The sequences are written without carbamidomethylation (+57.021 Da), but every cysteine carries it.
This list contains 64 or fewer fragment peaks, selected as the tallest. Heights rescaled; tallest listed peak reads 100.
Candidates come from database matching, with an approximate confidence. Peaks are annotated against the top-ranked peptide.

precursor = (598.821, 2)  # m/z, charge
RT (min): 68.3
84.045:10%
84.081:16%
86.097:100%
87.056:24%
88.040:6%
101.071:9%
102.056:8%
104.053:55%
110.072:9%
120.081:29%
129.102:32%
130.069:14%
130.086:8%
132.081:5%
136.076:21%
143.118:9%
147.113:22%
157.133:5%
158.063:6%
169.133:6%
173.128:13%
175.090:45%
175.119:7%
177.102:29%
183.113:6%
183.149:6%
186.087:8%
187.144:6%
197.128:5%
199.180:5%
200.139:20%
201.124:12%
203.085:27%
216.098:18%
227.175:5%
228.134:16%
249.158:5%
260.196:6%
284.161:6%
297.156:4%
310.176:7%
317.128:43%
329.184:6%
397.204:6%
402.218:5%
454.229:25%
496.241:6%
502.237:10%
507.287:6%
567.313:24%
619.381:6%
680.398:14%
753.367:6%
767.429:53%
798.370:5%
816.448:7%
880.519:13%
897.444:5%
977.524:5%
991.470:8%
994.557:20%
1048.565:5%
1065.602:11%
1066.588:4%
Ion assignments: 84.081: imm. K-NH3 | 86.097: imm. L/I | 87.056: imm. N | 104.053: imm. M | 129.102: y1-H2O | 130.086: y1-NH3 | 136.076: imm. Y | 147.113: y1 | 173.128: int. LS-CO | 175.090: a2 | 183.113: int. LS-H2O | 186.087: int. AN | 199.180: int. II-CO | 200.139: int. NL-CO | 201.124: int. LS | 203.085: b2 | 227.175: int. II | 228.134: int. NL | 284.161: y5++ | 310.176: y2 | 317.128: b3 | 397.204: y3 | 454.229: y4 | 567.313: y5 | 680.398: y6 | 767.429: y7 | 880.519: y8 | 977.524: y9-NH3 | 994.557: y9 | 1048.565: y10-NH3 | 1065.602: y10
Ranking: {"MANLSIIGSYK": "99%"}
Molecular formula: C53H89N13O16S; Monoisotopic mass: 1195.6271 Da; Bonds covered: 10 of 10; Protein match: Alpha-1,4 glucan phosphorylase (GL50803_006226, E2RTR2); Precursor neutral mass: 1195.627 Da

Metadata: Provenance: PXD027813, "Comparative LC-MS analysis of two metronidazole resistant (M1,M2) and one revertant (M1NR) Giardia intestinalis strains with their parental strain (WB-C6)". Material from Giardia lamblia ATCC 50803 was analysed. Sample details: material: trophozoite cells; medium: TYI-S-33; strain: WB-C6; genotype: parental, metronidazole sensitive. Proteins were proteolysed with trypsin. Recorded with HCD fragmentation (instrument: Q Exactive Plus).